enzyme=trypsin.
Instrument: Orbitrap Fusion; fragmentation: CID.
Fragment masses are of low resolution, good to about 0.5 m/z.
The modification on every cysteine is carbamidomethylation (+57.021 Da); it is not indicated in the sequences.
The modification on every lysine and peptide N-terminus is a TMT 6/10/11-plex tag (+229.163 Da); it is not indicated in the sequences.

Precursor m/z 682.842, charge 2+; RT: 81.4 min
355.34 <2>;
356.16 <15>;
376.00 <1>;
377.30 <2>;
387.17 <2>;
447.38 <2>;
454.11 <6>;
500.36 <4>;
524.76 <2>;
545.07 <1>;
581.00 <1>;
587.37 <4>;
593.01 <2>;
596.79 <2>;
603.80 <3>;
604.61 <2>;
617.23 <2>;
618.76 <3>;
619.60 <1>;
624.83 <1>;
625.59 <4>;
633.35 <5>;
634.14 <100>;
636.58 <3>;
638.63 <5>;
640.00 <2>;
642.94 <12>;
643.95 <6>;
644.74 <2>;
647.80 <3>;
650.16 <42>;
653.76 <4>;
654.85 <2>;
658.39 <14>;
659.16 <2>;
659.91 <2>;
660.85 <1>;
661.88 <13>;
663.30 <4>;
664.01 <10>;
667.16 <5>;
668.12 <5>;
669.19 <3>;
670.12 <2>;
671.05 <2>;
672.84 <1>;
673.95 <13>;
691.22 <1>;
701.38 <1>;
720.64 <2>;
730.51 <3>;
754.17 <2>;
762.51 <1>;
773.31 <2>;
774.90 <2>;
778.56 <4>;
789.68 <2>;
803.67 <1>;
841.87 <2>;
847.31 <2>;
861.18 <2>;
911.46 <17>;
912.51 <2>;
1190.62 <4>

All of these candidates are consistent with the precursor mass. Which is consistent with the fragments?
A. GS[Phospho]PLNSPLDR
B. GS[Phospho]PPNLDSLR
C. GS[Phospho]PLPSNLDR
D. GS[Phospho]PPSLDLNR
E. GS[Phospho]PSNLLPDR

Final answer: A, GS[Phospho]PLNSPLDR.

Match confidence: 99%
Peak identities: 356.16 -> b(2)-H3PO4, 454.11 -> b(2), 500.36 -> y(4), 587.37 -> y(5), 634.14 -> parent-H3PO4(2+), 636.58 -> a(4), 673.95 -> parent-H2O(2+), 778.56 -> b(5), 911.46 -> y(8), 912.51 -> y(8) iso1, 1190.62 -> b(9)